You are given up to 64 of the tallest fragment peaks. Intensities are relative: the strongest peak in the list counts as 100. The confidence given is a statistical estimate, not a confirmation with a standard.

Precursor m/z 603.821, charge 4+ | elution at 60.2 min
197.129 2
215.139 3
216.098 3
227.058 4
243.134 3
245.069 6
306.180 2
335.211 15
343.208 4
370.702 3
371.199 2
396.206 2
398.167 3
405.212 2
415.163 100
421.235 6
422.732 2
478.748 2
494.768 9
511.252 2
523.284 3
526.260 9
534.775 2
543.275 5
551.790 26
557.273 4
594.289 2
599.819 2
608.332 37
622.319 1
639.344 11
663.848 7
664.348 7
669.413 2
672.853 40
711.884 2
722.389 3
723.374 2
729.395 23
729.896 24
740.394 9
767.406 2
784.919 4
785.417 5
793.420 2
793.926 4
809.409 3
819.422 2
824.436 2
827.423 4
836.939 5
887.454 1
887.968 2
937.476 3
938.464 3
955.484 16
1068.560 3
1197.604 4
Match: KPANDITSQLEINFGDLGRPGR[+14.0157] 75% or KPANDITSQLEINFGDLGR[+14.0157]PGR 20%
The fragments leave the site open.
Protein match: SERPINE1 mRNA-binding protein 1 (SERBP1, Q8NC51)
Residues: 346-367
Taxon: Homo sapiens
Peak labels for the first candidate:
internal IT-H2O: 197.129
internal IT: 215.139
internal SQ: 216.098
internal LE: 243.134
y6^2: 335.211
y3: 343.208
b7^2: 370.702
internal PAND: 398.167
b8-H2O^2: 405.212
y8^2: 421.235
y9^2: 494.768
internal PANDI: 511.252
b5: 526.260
y10-NH3^2: 543.275
y10^2: 551.790
y11-NH3^2: 599.819
y11^2: 608.332
b6-NH3: 622.319
b6: 639.344
y12-H2O^2: 663.848
y12-H2O^2 iso1: 664.348
y6: 669.413
y12^2: 672.853
b7-H2O: 722.389
y13^2: 729.395
y13^2 iso1: 729.896
b7: 740.394
y14-NH3^2: 784.919
y14-NH3^2 iso1: 785.417
y14^2: 793.420
y14^2 iso1: 793.926
b8-H2O: 809.409
y8-NH3: 824.436
b8: 827.423
y15^2: 836.939
b9-H2O: 937.476
b9-NH3: 938.464
b9: 955.484
b10: 1068.560
b11: 1197.604

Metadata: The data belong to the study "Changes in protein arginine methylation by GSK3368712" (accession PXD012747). Source organism: Homo sapiens. The proteins had been digested by trypsin. Tandem mass spectra were obtained by HCD.